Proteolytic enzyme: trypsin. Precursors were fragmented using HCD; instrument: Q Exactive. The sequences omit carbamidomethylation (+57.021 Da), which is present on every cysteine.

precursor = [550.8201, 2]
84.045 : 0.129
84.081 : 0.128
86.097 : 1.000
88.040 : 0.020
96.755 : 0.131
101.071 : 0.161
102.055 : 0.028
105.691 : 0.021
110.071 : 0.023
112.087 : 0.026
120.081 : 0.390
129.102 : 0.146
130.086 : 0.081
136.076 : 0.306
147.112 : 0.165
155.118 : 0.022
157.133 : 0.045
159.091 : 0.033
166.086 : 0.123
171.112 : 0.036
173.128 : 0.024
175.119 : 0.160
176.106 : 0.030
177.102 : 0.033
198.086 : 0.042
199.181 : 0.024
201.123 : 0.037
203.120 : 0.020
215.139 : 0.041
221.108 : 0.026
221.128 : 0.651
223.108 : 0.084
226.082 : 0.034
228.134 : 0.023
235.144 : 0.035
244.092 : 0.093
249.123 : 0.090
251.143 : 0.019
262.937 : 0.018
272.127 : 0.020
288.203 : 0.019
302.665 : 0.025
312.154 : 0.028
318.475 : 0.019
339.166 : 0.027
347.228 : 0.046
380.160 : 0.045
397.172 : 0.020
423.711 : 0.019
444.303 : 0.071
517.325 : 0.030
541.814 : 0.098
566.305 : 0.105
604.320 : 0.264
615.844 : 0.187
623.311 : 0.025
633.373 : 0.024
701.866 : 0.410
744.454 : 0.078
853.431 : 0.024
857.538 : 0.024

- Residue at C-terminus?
  Lysine, symbol K.

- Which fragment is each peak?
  {"147.112": "y1", "347.228": "y3", "517.325": "y5", "744.454": "y8", "857.538": "y9", "244.092": "b2", "129.102": "y1-18", "130.086": "y1-17", "226.082": "b2-18", "339.166": "b3-18", "397.172": "b4-17", "623.311": "b7-18", "101.071": "a1", "541.814": "prec-18^2", "228.134": "IGG internal", "84.045": "immonium Q-17", "84.081": "immonium K-17", "86.097": "immonium L/I", "88.040": "immonium D"}

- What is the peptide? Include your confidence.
  QDIGGLGISIK
Confidence: near certain, 98%